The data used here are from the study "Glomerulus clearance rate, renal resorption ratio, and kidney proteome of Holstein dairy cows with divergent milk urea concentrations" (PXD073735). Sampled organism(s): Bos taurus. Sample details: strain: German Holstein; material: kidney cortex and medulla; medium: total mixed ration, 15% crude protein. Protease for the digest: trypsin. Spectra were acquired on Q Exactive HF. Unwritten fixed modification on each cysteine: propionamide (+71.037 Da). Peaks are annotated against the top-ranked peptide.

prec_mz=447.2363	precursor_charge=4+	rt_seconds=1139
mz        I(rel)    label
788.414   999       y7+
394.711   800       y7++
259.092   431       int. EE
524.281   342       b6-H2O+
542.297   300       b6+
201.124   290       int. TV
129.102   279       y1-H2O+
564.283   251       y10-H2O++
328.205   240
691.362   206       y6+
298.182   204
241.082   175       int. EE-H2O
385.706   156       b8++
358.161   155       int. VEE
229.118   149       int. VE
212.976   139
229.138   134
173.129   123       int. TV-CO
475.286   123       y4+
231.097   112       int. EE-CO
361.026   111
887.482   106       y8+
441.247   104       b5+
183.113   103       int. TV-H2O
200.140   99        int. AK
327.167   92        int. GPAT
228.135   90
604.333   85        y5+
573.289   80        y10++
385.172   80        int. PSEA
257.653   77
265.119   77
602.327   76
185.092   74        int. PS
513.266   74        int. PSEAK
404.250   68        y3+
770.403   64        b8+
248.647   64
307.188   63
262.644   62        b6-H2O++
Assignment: SKGPATVEEVPSEAKEK [99%]
Chemical formula: C76H128N20O29 | Intensity explained: 82% | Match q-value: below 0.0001 | Species: Bos taurus